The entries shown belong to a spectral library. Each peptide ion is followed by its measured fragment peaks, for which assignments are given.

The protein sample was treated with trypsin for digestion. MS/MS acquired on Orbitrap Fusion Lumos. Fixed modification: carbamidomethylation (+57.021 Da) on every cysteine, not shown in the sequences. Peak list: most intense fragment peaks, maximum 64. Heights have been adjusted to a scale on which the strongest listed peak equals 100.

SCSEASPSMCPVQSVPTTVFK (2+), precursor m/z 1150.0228
105.065 <6>
133.043 <5> <imm. C(cam)>
147.112 <4> <y1>
169.133 <3>
178.191 <3>
185.091 <5> <internal SP>
199.072 <3> <internal SE-H2O>
217.082 <9> <internal SE>
220.074 <4> <a2>
226.082 <4>
244.094 <7>
248.070 <15> <b2>
264.134 <3>
270.107 <4> <internal SEA-H2O>
282.145 <9> <internal PTT-H2O>
288.118 <11> <internal SEA>
294.180 <16> <y2>
298.123 <4> <internal PSM-H2O>
300.154 <6> <internal PTT>
316.133 <4> <internal PSM>
317.090 <6> <b3-H2O>
325.186 <11> <internal PVQ>
335.102 <5> <b3>
357.150 <6>
371.225 <3>
377.113 <3> <internal CSE>
381.213 <6>
385.152 <5>
393.248 <6> <y3>
394.207 <6>
399.222 <8> <internal VPTT>
412.219 <4> <internal PVQS>
426.160 <5>
446.134 <6> <b4-H2O>
448.163 <9>
464.142 <7> <b4>
476.162 <15> <internal PSMC>
485.215 <6> <internal CPVQ>
493.275 <7>
494.300 <7> <y4>
511.285 <5> <internal PVQSV>
517.170 <5> <b5-H2O>
546.292 <3> <internal PTTVF>
595.340 <4> <y5>
604.201 <3> <b6-H2O>
622.212 <5> <b6>
653.308 <3>
671.317 <3>
672.281 <7> <internal PSMCPV>
674.384 <4> <y6-H2O>
692.396 <100> <y6>
791.460 <9> <y7>
800.337 <4>
878.504 <14> <y8>
887.372 <6>
968.427 <7>
986.454 <4>
987.442 <3>
989.527 <7> <y9-NH3>
1006.558 <9> <y9>
1202.673 <33> <y11>
1362.700 <11> <y12>
1677.822 <5> <y15>
1678.840 <7>
Posterior probability: 99%

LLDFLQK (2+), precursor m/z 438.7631
101.071 <9> <imm. Q>
101.077 <2>
102.055 <1>
110.071 <3>
120.081 <13> <imm. F>
129.065 <2>
129.102 <12> <y1-H2O>
130.085 <6> <y1-NH3>
131.118 <3>
136.075 <1>
147.113 <10> <y1>
172.074 <1>
183.113 <1>
199.180 <100> <a2>
201.122 <2> <internal LD-CO>
210.999 <1>
221.091 <2>
222.272 <2>
225.122 <3>
227.175 <16> <b2>
229.118 <5> <internal LD>
233.164 <5> <internal FL-CO>
235.107 <23> <internal DF-CO>
239.152 <6>
240.134 <9>
242.150 <20> <internal LQ>
247.589 <1>
257.160 <27> <y2-H2O>
258.144 <49> <y2-NH3>
261.160 <6> <internal FL>
263.102 <52> <internal DF>
275.171 <39> <y2>
312.993 <2>
330.179 <2>
331.163 <2>
342.202 <6> <b3>
348.192 <2>
353.219 <7>
358.177 <3>
376.186 <52> <internal LDF>
388.255 <22> <y3>
389.216 <4> <internal FLQ>
393.213 <4>
416.100 <2>
417.210 <2>
461.275 <7> <a4>
489.270 <4> <b4>
504.246 <3> <internal DFLQ>
518.297 <3> <y4-NH3>
535.323 <34> <y4>
617.330 <3>
629.882 <2>
633.326 <9> <y5-NH3>
650.349 <91> <y5>
746.410 <2> <y6-NH3>
763.435 <50> <y6>
Posterior probability: 99%

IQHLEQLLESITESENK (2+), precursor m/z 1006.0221
110.071 <54> <imm. H>
129.102 <27> <y1-H2O>
130.086 <6> <y1-NH3>
131.118 <7>
147.112 <7> <y1>
148.150 <7>
209.092 <6>
215.141 <4>
217.080 <5> <internal ES>
223.155 <26> <internal HL-CO>
225.123 <5> <b2-NH3>
226.118 <10>
231.097 <7> <internal TE>
242.150 <12> <b2>
244.129 <16> <y2-NH3>
249.097 <9>
251.150 <33> <internal HL>
261.155 <33> <y2>
272.171 <6>
294.119 <8>
300.119 <5>
335.220 <7>
344.172 <8>
361.197 <14> <b3-H2O>
362.180 <21> <b3-NH3>
371.191 <8> <internal LEQ>
372.189 <11> <y3-H2O>
379.208 <100> <b3>
390.197 <6> <y3>
407.205 <11>
477.230 <38> <y4>
484.272 <6> <internal LEQL>
492.294 <17> <b4>
508.252 <17> <internal QHLE>
536.250 <6>
606.272 <14> <y5>
619.291 <5>
621.334 <28> <b5>
638.356 <5>
690.312 <6>
707.320 <36> <y6>
732.370 <7> <b6-NH3>
749.391 <34> <b6>
820.406 <7> <y7>
845.452 <7> <b7-NH3>
862.473 <41> <b7>
907.428 <17> <y8>
908.442 <8>
932.481 <5>
975.556 <16> <b8>
1018.459 <5> <y9-H2O>
1036.477 <22> <y9>
1045.565 <5>
1104.599 <7> <b9>
1149.563 <21> <y10>
1173.616 <6> <b10-H2O>
1191.636 <6> <b10>
1263.631 <7>
1390.716 <4> <y12>
1502.743 <5>
1519.742 <25> <y13>
1632.872 <5>
1633.817 <7>
1769.894 <25> <y15>
Posterior probability: 99%

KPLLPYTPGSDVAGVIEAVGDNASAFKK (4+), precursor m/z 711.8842
120.081 <12> <imm. F>
129.102 <28> <y1-H2O>
136.075 <16> <imm. Y>
169.097 <23>
169.133 <31>
183.112 <14>
183.149 <10>
197.128 <14>
201.123 <53>
211.108 <13>
211.143 <21>
228.134 <10> <internal VAG>
229.118 <69>
233.129 <9>
243.134 <16>
261.120 <19>
316.166 <18>
321.229 <9> <b3-H2O>
324.191 <14> <internal VIE-H2O>
324.228 <14> <internal PLL>
339.128 <13>
339.238 <10> <b3>
342.203 <29> <internal VIE>
357.139 <43> <internal PGSD>
362.170 <15> <internal PYT>
389.213 <12>
422.277 <15> <y3>
430.206 <25>
452.322 <61> <b4>
456.206 <16> <internal PGSDV>
493.313 <11> <y4>
501.281 <14>
527.249 <9>
529.275 <29>
549.374 <19> <b5>
580.345 <12> <y5>
584.262 <16>
655.340 <14>
683.335 <25>
700.409 <9>
727.349 <23>
765.421 <19> <y7>
795.474 <9> <b7-H2O>
796.422 <9>
813.485 <43> <b7>
824.361 <11>
841.390 <45>
880.450 <12> <y8>
925.459 <14>
937.469 <100> <y9>
954.473 <47>
996.490 <10>
1036.540 <33> <y10>
1053.541 <16>
1107.576 <36> <y11>
1167.585 <12>
1169.613 <13> <b11>
1217.601 <9>
1236.621 <35> <y12>
1314.652 <18>
1349.695 <23> <y13>
1465.719 <13>
1482.744 <68>
2032.041 <9> <y21>
Posterior probability: 99%

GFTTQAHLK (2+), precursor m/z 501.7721
101.070 <3> <imm. Q>
110.071 <6> <imm. H>
120.081 <43> <imm. F>
129.102 <13> <y1-H2O>
130.086 <11> <y1-NH3>
143.118 <3>
147.113 <22> <y1>
158.630 <3>
159.113 <22>
175.108 <7> <internal TT-CO>
177.102 <100> <a2>
185.092 <7> <internal TT-H2O>
187.108 <10>
203.102 <5> <internal TT>
204.136 <4>
205.097 <26> <b2>
209.103 <5> <internal AH>
218.150 <18>
223.154 <4> <internal HL-CO>
242.150 <3>
251.150 <7> <internal HL>
259.783 <3>
260.139 <5>
260.197 <11> <y2>
284.197 <14>
286.345 <4>
288.134 <4> <b3-H2O>
306.146 <7> <b3>
322.187 <5> <internal AHL>
327.239 <5>
331.234 <4>
349.205 <4> <y6²⁺>
355.205 <4>
363.172 <4> <b7-H2O²⁺>
373.204 <4>
381.715 <5>
388.258 <8>
389.181 <3> <b4-H2O>
397.255 <13> <y3>
438.207 <6> <internal TQAH>
455.249 <3>
468.293 <19> <y4>
483.763 <5>
484.258 <6>
511.265 <6>
518.273 <5>
539.260 <10>
551.296 <8>
578.345 <5>
579.327 <13> <y5-NH3>
596.351 <26> <y5>
607.315 <3>
617.337 <6>
652.345 <11>
697.398 <53> <y6>
718.393 <13>
725.350 <4>
736.411 <9>
780.435 <18> <y7-H2O>
798.445 <85> <y7>
798.603 <4>
808.432 <5>
817.462 <13>
984.531 <19>
Posterior probability: 99%